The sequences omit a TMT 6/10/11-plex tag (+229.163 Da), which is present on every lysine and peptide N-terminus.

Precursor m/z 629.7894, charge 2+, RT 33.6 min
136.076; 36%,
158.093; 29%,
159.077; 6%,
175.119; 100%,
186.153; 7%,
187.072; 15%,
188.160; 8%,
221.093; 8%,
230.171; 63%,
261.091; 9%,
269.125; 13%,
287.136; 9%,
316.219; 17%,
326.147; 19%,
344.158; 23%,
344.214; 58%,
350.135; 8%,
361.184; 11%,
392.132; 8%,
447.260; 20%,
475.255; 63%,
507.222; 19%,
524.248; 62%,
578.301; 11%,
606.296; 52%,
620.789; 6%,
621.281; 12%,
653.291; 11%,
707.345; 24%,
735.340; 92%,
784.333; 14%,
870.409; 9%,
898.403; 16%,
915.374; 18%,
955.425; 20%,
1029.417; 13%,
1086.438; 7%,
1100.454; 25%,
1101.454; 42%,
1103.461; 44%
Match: NMMEYGER (99%)
Mods: only the fixed ones
Elemental formula: C49[13C]4H84N13[15N]O17S2
Monoisotopic mass: 1257.5685 Da
Mass error: -3.4 ppm
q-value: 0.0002
Protein match: Spectrin beta chain (beta-Spec, Q00963)
Residues: 1117-1124
Neutral mass: 1257.564 Da
Order taken from the database: none
Fragment ions: 175.12 is y1; 735.34 is b4; 230.17 is whole tag; 475.26 is b2; 524.25 is y4; 344.21 is b1; 606.30 is b3; 136.08 is imm Y; 158.09 is y1-NH3; 707.35 is a4; 344.16 is y3-NH3; 447.26 is a2; 955.43 is b6; 507.22 is y4-NH3; 915.37 is y7; 316.22 is a1; 898.40 is b5; 187.07 is GE internal; 784.33 is y6; 621.28 is p-NH3^2+; 578.30 is a3; 361.18 is y3; 653.29 is y5; 287.14 is y2-NH3; 870.41 is a5; 261.09 is ME internal; 350.14 is EYG internal; 392.13 is MME internal; 221.09 is YG internal; 159.08 is GE-CO internal; 620.79 is p-H2O^2+

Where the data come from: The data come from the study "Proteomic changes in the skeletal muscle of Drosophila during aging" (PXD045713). The sample comes from Drosophila melanogaster. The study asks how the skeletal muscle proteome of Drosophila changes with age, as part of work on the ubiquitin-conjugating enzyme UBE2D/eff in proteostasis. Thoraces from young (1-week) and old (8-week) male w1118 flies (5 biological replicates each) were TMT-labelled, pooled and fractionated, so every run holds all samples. Sample conditions: run type: fraction series; strain: w1118; material: thorax (skeletal muscle), male; mixed conditions: age 1 week and 8 weeks; fraction: 11. Proteins were subjected to digestion with trypsin. Which instrument and fragmentation? Orbitrap Fusion and HCD.